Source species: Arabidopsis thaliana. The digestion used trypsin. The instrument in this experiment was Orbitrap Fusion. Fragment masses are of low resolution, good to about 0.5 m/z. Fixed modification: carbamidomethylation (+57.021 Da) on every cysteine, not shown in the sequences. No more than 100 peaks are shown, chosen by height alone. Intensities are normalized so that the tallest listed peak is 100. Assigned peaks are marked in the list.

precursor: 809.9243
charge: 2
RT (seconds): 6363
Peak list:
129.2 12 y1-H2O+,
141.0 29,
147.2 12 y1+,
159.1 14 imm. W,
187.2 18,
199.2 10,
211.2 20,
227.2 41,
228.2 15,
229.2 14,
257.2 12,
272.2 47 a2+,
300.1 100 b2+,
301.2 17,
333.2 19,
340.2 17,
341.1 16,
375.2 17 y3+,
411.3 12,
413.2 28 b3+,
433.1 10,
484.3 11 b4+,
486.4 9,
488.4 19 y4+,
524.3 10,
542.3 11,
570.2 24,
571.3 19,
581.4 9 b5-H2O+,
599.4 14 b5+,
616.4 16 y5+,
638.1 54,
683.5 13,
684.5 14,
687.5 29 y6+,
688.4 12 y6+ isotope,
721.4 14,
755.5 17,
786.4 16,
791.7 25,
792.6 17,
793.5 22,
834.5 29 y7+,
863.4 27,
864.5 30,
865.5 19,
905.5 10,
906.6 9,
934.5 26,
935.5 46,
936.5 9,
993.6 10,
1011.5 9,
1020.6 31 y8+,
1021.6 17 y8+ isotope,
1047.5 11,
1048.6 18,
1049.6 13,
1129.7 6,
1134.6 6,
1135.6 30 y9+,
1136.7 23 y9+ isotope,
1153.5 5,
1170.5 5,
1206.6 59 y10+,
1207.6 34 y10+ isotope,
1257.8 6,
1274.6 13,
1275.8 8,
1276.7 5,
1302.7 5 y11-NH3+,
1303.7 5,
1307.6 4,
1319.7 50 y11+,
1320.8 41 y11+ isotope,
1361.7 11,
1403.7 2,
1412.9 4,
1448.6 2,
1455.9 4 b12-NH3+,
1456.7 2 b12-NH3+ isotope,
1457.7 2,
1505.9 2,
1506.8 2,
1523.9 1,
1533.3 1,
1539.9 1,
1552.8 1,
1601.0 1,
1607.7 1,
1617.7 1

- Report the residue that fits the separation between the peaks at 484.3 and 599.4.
  The distance between the peaks is 115.1, which fits the residue mass of aspartate (D), 115.0.

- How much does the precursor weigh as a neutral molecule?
  It comes to 1617.834 Da, via (m/z − 1.00728) × 2.

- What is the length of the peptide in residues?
  Peptide length = 13 residues.

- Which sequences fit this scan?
  IWIADWFAQLNNK
Reliability: almost certain, 99%

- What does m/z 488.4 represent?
  m/z 488.4 = y4+; the last 4 residues (LNNK), charge 1+.

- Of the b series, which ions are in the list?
  b2, b3, b4 and b5.